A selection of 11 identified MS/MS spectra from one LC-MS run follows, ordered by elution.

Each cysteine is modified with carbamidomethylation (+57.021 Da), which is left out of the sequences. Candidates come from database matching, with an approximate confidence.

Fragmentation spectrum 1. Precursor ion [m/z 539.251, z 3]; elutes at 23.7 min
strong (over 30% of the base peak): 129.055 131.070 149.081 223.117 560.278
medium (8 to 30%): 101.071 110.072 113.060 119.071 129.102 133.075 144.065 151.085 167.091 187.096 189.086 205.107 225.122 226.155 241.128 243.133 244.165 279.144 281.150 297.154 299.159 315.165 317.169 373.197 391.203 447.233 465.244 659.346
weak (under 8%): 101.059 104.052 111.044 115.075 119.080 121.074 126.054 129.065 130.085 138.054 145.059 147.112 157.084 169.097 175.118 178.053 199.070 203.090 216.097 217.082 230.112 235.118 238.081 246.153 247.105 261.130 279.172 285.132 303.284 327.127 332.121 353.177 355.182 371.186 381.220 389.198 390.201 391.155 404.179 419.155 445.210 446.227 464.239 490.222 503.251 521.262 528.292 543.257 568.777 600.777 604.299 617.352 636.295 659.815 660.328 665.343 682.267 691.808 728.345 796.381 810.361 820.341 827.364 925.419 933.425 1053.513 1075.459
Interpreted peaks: 147.112 is y1 +K, 244.165 is y2 +P, 381.220 is y3 +H, 528.292 is y4 +F, 665.343 is y5 +H, 796.381 is y6 +M, 925.419 is y7 +E, 1053.513 is y8 +K, 600.777 is y9++ +M(ox), 636.295 is y10++ +A, 217.082 is b2 +DT, 820.341 is b7, 129.102 is y1-H2O, 130.085 is y1-NH3, 568.777 is y9-CH4SO++, 604.299 is y10-CH4SO++, 691.808 is y11-NH3++, 199.070 is b2-H2O, 327.127 is b3-H2O, 189.086 is a2, 101.071 is imm Q, 104.052 is imm M, 110.072 is imm H
Top hit: DTQAM(ox)KEMHFHPK
Estimated confidence: 90%

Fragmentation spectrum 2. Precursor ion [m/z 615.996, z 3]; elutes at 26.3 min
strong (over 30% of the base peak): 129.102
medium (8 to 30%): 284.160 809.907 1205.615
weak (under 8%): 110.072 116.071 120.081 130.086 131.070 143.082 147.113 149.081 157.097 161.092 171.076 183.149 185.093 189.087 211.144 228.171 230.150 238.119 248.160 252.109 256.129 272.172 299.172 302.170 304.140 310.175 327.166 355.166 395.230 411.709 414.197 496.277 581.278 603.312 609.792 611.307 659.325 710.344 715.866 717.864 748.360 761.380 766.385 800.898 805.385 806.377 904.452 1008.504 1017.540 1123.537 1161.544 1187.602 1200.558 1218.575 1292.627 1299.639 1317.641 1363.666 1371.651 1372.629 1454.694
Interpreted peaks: 272.172 is y2 +PR, 1161.544 is y11, 581.278 is y11++, 1317.641 is y12 +R, 659.325 is y12++, 715.866 is y13++ +L, 766.385 is y14++ +T, 809.907 is y15++ +S, 228.171 is b2 +KV, 1299.639 is y12-H2O, 800.898 is y15-H2O++, 211.144 is b2-NH3
Top hit: KVSTLRESSAM(ox)ASPLPR
Estimated confidence: 90%

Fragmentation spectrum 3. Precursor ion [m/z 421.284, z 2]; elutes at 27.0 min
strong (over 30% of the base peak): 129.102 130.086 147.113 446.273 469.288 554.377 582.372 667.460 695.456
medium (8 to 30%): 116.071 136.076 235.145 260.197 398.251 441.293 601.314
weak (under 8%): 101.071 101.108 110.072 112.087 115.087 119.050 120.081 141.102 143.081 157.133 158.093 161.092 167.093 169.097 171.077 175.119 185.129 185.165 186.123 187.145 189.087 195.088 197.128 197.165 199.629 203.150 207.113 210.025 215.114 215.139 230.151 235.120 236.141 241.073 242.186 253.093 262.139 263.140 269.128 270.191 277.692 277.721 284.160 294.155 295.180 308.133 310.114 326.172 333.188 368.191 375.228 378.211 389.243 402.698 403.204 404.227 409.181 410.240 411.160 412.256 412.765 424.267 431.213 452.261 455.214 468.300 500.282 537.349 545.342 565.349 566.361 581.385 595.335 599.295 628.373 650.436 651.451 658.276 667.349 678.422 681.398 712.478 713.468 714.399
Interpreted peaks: 147.113 is y1 +K, 260.197 is y2 +I, 270.191 is b2 +RL, 398.251 is b3 +Q, 469.288 is b4 +A, 235.145 is b4++, 582.372 is b5 +I, 695.456 is b6 +I, 129.102 is y1-H2O, 130.086 is y1-NH3, 242.186 is y2-H2O, 452.261 is b4-NH3, 565.349 is b5-NH3, 441.293 is a4, 554.377 is a5, 667.460 is a6, 157.133 is int(AI-CO), 185.129 is int(AI), 101.071 is imm Q, 101.108 is imm K, 112.087 is imm R-NH3
Top hit: RLQAIIK
Estimated confidence: 98%

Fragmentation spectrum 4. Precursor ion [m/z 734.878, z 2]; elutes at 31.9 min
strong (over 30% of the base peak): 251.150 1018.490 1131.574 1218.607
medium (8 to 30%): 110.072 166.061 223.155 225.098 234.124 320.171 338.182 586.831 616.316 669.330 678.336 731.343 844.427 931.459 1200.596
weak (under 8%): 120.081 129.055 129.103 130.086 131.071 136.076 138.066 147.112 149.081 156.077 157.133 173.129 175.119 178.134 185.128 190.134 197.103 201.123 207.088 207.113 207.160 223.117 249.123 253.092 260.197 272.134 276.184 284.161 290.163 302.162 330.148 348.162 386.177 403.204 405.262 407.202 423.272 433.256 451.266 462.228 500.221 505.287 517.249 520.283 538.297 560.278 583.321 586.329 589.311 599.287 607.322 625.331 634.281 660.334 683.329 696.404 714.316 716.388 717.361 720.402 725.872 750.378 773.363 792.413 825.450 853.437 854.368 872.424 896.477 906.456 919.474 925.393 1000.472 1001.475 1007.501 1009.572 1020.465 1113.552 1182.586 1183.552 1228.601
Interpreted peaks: 175.119 is y1 +R, 403.204 is y4 +GGN, 517.249 is y5 +N, 616.316 is y6 +V, 731.343 is y7 +D, 844.427 is y8 +I, 931.459 is y9 +S, 1018.490 is y10 +S, 1131.574 is y11 +I, 1218.607 is y12 +S, 678.336 is y13++ +H, 251.150 is b2 +LH, 338.182 is b3 +S, 451.266 is b4 +I, 538.297 is b5 +S, 625.331 is b6 +S, 853.437 is b8 +ID, 272.134 is y2-NH3, 386.177 is y4-NH3, 500.221 is y5-NH3, 599.287 is y6-NH3, 714.316 is y7-NH3, 1000.472 is y10-H2O, 1200.596 is y12-H2O, 669.330 is y13-H2O++, 320.171 is b3-H2O, 433.256 is b4-H2O, 520.283 is b5-H2O, 607.322 is b6-H2O, 720.402 is b7-H2O, 223.155 is a2, 423.272 is a4, 825.450 is a8, 725.872 is precursor-H2O++, 173.129 is int(SI-CO), 197.103 is int(HS-CO), 201.123 is int(SI), 207.088 is int(HS-H2O), 225.098 is int(HS), 110.072 is imm H, 1001.475 is y10-H2O M+1
Top hit: LHSISSIDVNGGNR
Estimated confidence: 99%

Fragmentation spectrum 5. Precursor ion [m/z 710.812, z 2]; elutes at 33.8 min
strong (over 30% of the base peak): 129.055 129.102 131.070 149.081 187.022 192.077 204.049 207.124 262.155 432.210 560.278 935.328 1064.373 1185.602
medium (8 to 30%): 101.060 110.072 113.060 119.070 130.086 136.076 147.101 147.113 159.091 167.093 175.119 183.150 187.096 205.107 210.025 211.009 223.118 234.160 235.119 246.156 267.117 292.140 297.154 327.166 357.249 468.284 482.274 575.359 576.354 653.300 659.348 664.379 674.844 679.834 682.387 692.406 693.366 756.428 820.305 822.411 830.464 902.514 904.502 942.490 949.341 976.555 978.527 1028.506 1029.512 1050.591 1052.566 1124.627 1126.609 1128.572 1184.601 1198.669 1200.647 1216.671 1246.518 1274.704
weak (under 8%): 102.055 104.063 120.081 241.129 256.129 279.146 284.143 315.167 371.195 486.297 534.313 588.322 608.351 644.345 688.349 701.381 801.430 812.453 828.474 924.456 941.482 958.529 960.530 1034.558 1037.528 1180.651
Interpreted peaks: 147.113 is y1 +K, 357.249 is y3 +PI, 486.297 is y4 +E, 688.349 is y6 +SD, 653.300 is y10++, 820.305 is b6, 935.328 is b7 +D, 1064.373 is b8 +E, 129.102 is y1-H2O, 130.086 is y1-NH3, 468.284 is y4-H2O, 102.055 is imm E, 159.091 is imm W
Top hit: DCRDWSDEPIK
Estimated confidence: 90%

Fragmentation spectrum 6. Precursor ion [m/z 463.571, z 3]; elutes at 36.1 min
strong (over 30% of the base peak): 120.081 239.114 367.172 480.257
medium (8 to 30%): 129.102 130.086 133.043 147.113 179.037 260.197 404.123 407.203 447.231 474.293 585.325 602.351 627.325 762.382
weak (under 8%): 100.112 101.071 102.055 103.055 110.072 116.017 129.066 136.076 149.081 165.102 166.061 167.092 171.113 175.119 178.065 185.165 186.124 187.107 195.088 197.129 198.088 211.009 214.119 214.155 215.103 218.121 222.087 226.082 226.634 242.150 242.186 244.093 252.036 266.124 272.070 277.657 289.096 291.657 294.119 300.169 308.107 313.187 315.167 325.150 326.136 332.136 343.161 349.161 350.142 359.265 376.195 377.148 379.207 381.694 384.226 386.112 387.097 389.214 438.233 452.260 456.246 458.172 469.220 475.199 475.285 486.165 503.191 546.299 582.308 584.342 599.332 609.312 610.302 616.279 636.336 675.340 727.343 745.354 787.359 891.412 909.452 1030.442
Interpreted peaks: 147.113 is y1 +K, 260.197 is y2 +L, 359.265 is y3 +V, 474.293 is y4 +D, 602.351 is y5 +Q, 762.382 is y6 +C, 381.694 is y6++, 909.452 is y7 +F, 239.114 is b2 +TH, 367.172 is b3 +Q, 480.257 is b4 +L, 627.325 is b5 +F, 787.359 is b6 +C, 1030.442 is b8 +QD, 129.102 is y1-H2O, 130.086 is y1-NH3, 242.186 is y2-H2O, 584.342 is y5-H2O, 585.325 is y5-NH3, 745.354 is y6-NH3, 349.161 is b3-H2O, 350.142 is b3-NH3, 609.312 is b5-H2O, 610.302 is b5-NH3, 452.260 is a4, 599.332 is a5, 187.107 is int(DV-CO), 214.155 is int(QL-CO), 215.103 is int(DV), 242.150 is int(QL), 244.093 is int(QD), 266.124 is int(HQ), 289.096 is int(CQ), 308.107 is int(FC), 343.161 is int(QDV), 379.207 is int(HQL), 404.123 is int(CQD), 456.246 is int(QDVL), 503.191 is int(CQDV), 101.071 is imm Q, 110.072 is imm H, 120.081 is imm F, 133.043 is imm C(cam)
Top hit: THQLFCQDVLK
Estimated confidence: 99%
Likely also present: NVVALDTEVASNR (3+), giving 175.119 is y1, 214.119 is b2, 313.187 is b3, 376.195 is y3, 384.226 is b4, 447.231 is y4, 546.299 is y5, 675.340 is y6, 891.412 is y8

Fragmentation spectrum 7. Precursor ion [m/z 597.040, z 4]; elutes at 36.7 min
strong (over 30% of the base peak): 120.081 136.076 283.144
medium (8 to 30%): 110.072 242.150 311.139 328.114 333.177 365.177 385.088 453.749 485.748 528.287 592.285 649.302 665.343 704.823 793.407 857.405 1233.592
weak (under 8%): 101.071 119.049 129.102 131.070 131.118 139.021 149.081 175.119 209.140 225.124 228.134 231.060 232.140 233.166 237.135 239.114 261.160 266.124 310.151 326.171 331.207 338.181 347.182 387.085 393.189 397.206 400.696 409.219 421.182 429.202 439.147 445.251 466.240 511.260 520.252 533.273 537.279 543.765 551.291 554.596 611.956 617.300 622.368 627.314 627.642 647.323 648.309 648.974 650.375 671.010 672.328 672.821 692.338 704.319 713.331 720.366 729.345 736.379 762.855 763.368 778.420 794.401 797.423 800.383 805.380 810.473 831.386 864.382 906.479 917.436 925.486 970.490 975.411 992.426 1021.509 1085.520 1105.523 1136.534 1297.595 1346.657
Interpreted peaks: 175.119 is y1 +R, 232.140 is y2 +G, 331.207 is y3 +V, 445.251 is y4 +N, 592.285 is y5 +M(ox), 729.345 is y6 +H, 365.177 is y6++, 800.383 is y7 +A, 400.696 is y7++, 857.405 is y8 +G, 429.202 is y8++, 970.490 is y9 +I, 485.748 is y9++, 1085.520 is y10 +D, 1297.595 is y12 +PD, 649.302 is y12++, 713.331 is y13++ +Q, 762.855 is y14++ +V, 831.386 is y15++ +H, 554.596 is y15+++, 917.436 is y17++ +AT, 611.956 is y17+++, 692.338 is y19+++ +LQ, 311.139 is b2 +YF, 528.287 is y5-CH4SO, 665.343 is y6-CH4SO, 333.177 is y6-CH4SO++, 736.379 is y7-CH4SO, 793.407 is y8-CH4SO, 397.206 is y8-CH4SO++, 453.749 is y9-CH4SO++, 1233.592 is y12-CH4SO, 617.300 is y12-CH4SO++, 704.319 is y13-H2O++, 704.823 is y13-NH3++, 283.144 is a2, 209.140 is int(HV-CO), 228.134 is int(VQ), 231.060 is int(DD), 233.166 is int(FL-CO), 237.135 is int(HV), 239.114 is int(TH), 242.150 is int(LQ), 261.160 is int(FL), 266.124 is int(GAH), 310.151 is int(ATH), 328.114 is int(PDD), 338.181 is int(THV), 409.219 is int(ATHV), 466.240 is int(THVQ), 101.071 is imm Q, 110.072 is imm H, 120.081 is imm F, 136.076 is imm Y
Top hit: YFLQATHVQPDDIGAHM(ox)NVGR
Estimated confidence: 99%

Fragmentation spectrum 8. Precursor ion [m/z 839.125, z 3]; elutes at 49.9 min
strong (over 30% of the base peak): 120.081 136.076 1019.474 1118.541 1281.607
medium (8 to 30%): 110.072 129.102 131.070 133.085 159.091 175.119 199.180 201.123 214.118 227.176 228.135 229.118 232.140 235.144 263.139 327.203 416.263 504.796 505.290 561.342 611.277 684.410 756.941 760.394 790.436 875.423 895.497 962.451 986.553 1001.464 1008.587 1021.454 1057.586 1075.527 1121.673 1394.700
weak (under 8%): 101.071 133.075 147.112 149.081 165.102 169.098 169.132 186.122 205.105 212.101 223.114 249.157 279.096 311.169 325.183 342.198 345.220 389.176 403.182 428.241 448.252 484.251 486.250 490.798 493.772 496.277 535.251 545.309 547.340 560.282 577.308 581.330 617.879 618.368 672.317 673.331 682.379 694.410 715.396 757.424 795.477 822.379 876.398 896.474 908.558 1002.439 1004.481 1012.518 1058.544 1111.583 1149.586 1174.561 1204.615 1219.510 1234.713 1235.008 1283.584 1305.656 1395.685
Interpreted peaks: 175.119 is y1 +R, 232.140 is y2 +G, 345.220 is y3 +L, 416.263 is y4 +A, 545.309 is y5 +E, 760.394 is y7 +SQ, 875.423 is y8 +D, 962.451 is y9 +S, 1019.474 is y10 +G, 1118.541 is y11 +V, 1281.607 is y12 +Y, 1394.700 is y13 +L, 214.118 is b2 +VN, 327.203 is b3 +L, 684.410 is b7, 895.497 is b9 +PN, 448.252 is b9++, 1008.587 is b10 +I, 504.796 is b10++, 1121.673 is b11 +L, 561.342 is b11++, 617.879 is b12++ +L, 1001.464 is y10-H2O, 1002.439 is y10-NH3, 496.277 is b10-NH3++, 186.122 is a2, 169.098 is int(AP), 199.180 is int(IL-CO), 212.101 is int(PN), 227.176 is int(IL), 228.135 is int(NL), 235.144 is int(YV-CO), 263.139 is int(YV), 101.071 is imm Q, 136.076 is imm Y
Top hit: VNLTGKAPNILLYVGSDSQEALGR
Estimated confidence: 99%

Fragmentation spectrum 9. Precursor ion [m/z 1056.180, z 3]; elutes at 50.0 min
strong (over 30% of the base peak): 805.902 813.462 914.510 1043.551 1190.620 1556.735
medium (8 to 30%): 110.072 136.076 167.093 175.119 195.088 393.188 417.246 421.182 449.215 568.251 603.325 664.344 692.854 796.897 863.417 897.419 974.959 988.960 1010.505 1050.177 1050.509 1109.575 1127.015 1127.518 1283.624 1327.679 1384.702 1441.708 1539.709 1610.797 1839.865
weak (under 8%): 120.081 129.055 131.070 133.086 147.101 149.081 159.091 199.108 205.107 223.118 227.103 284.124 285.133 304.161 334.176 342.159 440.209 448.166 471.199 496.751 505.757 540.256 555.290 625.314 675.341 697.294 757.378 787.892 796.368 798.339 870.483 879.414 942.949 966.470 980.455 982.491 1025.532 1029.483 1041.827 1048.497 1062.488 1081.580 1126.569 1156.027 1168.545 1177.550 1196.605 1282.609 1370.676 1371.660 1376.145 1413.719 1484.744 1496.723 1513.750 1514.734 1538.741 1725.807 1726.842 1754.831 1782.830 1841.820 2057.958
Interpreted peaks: 175.119 is y1 +R, 304.161 is y2 +E, 417.246 is y3 +I, 603.325 is y4 +W, 813.462 is y6 +PI, 914.510 is y7 +T, 1043.551 is y8 +E, 1190.620 is y9 +F, 1327.679 is y10 +H, 664.344 is y10++, 1384.702 is y11 +G, 692.854 is y11++, 1513.750 is y12 +E, 757.378 is y12++, 1610.797 is y13 +P, 805.902 is y13++, 863.417 is y14++ +D, 2057.958 is y18, 1029.483 is y18++, 625.314 is b5, 796.368 is b7 +GN, 897.419 is b8 +T, 449.215 is b8++, 1010.505 is b9 +L, 505.757 is b9++, 1109.575 is b10 +V, 555.290 is b10++, 1196.605 is b11 +S, 1370.676 is b13 +SS, 1441.708 is b14 +A, 1556.735 is b15 +D, 1782.830 is b17 +PE, 1839.865 is b18 +G, 988.960 is b19++ +H, 1062.488 is b20++ +F, 1127.015 is b21++ +E, 1282.609 is b24++ +TPI, 796.897 is y13-H2O++, 879.414 is b8-H2O, 440.209 is b8-H2O++, 496.751 is b9-H2O++, 1539.709 is b15-NH3, 980.455 is b19-NH3++, 1081.580 is a10, 1413.719 is a14, 1754.831 is a17, 1050.177 is precursor-H2O+++, 1050.509 is precursor-NH3+++, 167.093 is int(GH-CO), 195.088 is int(GH), 199.108 is int(TP), 227.103 is int(PE), 284.124 is int(ADP), 285.133 is int(HF), 342.159 is int(GHF), 421.182 is int(PEGH), 471.199 is int(EGHF), 568.251 is int(PEGHF), 697.294 is int(PEGHFE), 110.072 is imm H, 120.081 is imm F, 159.091 is imm W, 1127.518 is b21++ M+1
Top hit: RFSFSGNTLVSSSADPEGHFETPIWIER
Estimated confidence: 99%

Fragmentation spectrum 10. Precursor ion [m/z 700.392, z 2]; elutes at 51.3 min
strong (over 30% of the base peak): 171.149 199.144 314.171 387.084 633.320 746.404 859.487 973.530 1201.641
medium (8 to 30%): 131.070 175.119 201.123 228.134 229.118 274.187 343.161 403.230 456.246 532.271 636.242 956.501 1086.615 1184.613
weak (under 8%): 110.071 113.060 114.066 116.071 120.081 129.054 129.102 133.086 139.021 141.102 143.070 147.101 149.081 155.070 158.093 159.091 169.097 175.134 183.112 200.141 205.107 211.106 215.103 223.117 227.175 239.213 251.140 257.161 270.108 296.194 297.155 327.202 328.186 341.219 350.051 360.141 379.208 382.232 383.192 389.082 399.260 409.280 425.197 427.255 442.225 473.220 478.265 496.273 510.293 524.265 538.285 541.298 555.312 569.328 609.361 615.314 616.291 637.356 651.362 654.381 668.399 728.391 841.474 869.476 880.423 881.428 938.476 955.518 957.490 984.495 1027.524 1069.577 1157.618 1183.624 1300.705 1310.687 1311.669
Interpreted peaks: 175.119 is y1 +R, 274.187 is y2 +V, 403.230 is y3 +E, 532.271 is y4 +E, 633.320 is y5 +T, 746.404 is y6 +L, 859.487 is y7 +L, 973.530 is y8 +N, 1086.615 is y9 +L, 1201.641 is y10 +D, 1300.705 is y11 +V, 199.144 is b2 +VV, 314.171 is b3 +D, 427.255 is b4 +L, 541.298 is b5 +N, 654.381 is b6 +L, 158.093 is y1-NH3, 257.161 is y2-NH3, 615.314 is y5-H2O, 616.291 is y5-NH3, 728.391 is y6-H2O, 841.474 is y7-H2O, 955.518 is y8-H2O, 956.501 is y8-NH3, 478.265 is y8-H2O++, 1183.624 is y10-H2O, 1184.613 is y10-NH3, 637.356 is b6-NH3, 171.149 is a2, 399.260 is a4, 200.141 is int(LN-CO), 201.123 is int(DL-CO), 215.103 is int(VD), 227.175 is int(LL), 228.134 is int(LN), 229.118 is int(DL), 328.186 is int(VDL), 341.219 is int(LNL), 343.161 is int(DLN), 360.141 is int(TEE), 456.246 is int(DLNL), 473.220 is int(LTEE)
Top hit: VVDLNLLTEEVR
Estimated confidence: 99%

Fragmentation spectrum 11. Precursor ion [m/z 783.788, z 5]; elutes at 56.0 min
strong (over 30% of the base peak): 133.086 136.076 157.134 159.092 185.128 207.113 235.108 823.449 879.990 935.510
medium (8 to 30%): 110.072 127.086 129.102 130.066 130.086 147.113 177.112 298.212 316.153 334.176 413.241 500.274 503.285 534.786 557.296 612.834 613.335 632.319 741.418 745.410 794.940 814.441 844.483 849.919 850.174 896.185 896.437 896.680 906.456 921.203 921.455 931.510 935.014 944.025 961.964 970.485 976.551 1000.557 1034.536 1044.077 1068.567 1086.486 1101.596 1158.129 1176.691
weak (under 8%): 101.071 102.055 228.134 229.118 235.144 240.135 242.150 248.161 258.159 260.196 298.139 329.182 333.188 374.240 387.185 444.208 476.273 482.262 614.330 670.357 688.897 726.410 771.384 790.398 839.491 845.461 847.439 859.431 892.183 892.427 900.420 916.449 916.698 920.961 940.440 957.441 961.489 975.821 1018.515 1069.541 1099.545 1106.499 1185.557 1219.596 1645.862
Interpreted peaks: 147.113 is y1 +K, 260.196 is y2 +I, 374.240 is y3 +N, 503.285 is y4 +E, 632.319 is y5 +E, 745.410 is y6 +I, 844.483 is y7 +V, 931.510 is y8 +S, 1068.567 is y9 +H, 534.786 is y9++, 612.834 is y11++ +GV, 670.357 is y12++ +D, 849.919 is y15++ +TEE, 906.456 is y16++ +L, 970.485 is y17++ +Q, 1034.536 is y18++ +K, 235.108 is b2 +AY, 334.176 is b3 +V, 1106.499 is b9, 1219.596 is b10 +L, 859.431 is b21+++, 129.102 is y1-H2O, 130.086 is y1-NH3, 790.398 is y14-H2O++, 961.489 is y17-H2O++, 961.964 is y17-NH3++, 207.113 is a2, 101.071 is imm Q, 102.055 is imm E, 110.072 is imm H, 136.076 is imm Y, 159.092 is imm W
Top hit: AYVWDNNKDLAEWLEKQLTEEDGVHSVIEENIK
Estimated confidence: 99%

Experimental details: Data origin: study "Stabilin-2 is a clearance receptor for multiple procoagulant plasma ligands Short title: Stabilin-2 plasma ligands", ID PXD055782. The origin of the sample is Homo sapiens. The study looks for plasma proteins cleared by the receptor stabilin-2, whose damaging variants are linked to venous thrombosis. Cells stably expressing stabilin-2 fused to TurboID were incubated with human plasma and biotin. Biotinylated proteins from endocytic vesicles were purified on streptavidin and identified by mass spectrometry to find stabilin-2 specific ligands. The sample: material: cultured cells incubated with human plasma; treatment: human plasma and biotin (TurboID proximity labeling); extract: streptavidin pull-down of biotinylated proteins. The protease here was trypsin. Acquired on Q Exactive with HCD.